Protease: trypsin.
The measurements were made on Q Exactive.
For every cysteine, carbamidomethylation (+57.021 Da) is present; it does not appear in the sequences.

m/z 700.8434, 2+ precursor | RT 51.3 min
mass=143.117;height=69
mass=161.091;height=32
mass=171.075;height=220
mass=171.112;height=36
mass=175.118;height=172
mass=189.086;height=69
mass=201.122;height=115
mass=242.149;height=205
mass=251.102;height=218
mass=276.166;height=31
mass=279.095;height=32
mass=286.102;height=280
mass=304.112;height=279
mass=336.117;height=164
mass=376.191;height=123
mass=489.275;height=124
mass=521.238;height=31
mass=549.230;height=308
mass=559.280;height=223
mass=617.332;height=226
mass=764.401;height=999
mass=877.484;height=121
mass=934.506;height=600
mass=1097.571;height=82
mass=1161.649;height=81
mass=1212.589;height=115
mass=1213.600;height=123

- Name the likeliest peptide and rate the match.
  STDYGIFQINSR 99%

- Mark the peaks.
  143.117 -> internal GI-CO, 161.091 -> a2, 171.075 -> b2-H2O, 171.112 -> internal GI, 175.118 -> y1, 189.086 -> b2, 242.149 -> internal QI, 251.102 -> internal DY-CO, 279.095 -> internal DY, 286.102 -> b3-H2O, 304.112 -> b3, 336.117 -> internal DYG, 376.191 -> y3, 489.275 -> y4, 617.332 -> y5, 764.401 -> y6, 877.484 -> y7, 934.506 -> y8, 1097.571 -> y9, 1212.589 -> y10, 1213.600 -> y10 isotope

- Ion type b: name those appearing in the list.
  b2 and b3.

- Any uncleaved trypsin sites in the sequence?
  Missed sites: 0.